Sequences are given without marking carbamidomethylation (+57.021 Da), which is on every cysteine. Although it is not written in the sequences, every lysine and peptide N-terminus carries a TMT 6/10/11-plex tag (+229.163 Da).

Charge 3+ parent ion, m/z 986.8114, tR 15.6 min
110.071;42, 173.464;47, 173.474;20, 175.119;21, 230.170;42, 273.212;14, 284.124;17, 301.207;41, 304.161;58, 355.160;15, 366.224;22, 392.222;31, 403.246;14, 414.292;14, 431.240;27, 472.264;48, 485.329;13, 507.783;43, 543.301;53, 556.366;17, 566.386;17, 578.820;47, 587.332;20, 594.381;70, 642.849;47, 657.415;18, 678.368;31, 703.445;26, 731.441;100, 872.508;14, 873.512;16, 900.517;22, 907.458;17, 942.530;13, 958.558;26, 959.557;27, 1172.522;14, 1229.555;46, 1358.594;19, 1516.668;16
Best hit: APPVHPDAAAQASSAEGGQGAQSAGPN[Deamidated]ER (95%)
Modifications: deamidation on N27
Calculated monoisotopic mass: 2957.4066 Da
Precursor error: +1.9 ppm
Intensity explained: 73%
Backbone bonds with an ion: 15 of 28
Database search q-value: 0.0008
Order not fixed by the main ion series: P2-V4, P6-D7, S14-A15, G18-N27
Fragment ions:
110.071;42 (imm H), 173.464;47 (unknown), 173.474;20 (unknown), 175.119;21 (y1), 230.170;42 (cleaved tag), 273.212;14 (a1), 284.124;17 (int(PDA)), 301.207;41 (b1), 304.161;58 (y2), 355.160;15 (int(PDAA)), 366.224;22 (b5^2), 392.222;31 (unknown), 403.246;14 (unknown), 414.292;14 (unknown), 431.240;27 (int(PPVH)), 472.264;48 (b7^2), 485.329;13 (unknown), 507.783;43 (b8^2), 543.301;53 (b9^2), 556.366;17 (unknown), 566.386;17 (a4), 578.820;47 (b10^2), 587.332;20 (unknown), 594.381;70 (b4), 642.849;47 (b11^2), 657.415;18 (unknown), 678.368;31 (b12^2), 703.445;26 (a5), 731.441;100 (b5), 872.508;14 (unknown), 873.512;16 (unknown), 900.517;22 (unknown), 907.458;17 (unknown), 942.530;13 (unknown), 958.558;26 (unknown), 959.557;27 (unknown), 1172.522;14 (y12), 1229.555;46 (y13), 1358.594;19 (y14), 1516.668;16 (y16)

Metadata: Origin (species): Thermochaetoides thermophila. Experimental condition: strain: CGMCC 3.17990; material: mycelium; medium: CCM medium; time: 3 days growth; temperature: 30, 50 and 55 °C mixed in one TMT set; fraction: 3. The enzyme used for digestion was trypsin. How were the spectra acquired? On Q Exactive Plus, using HCD.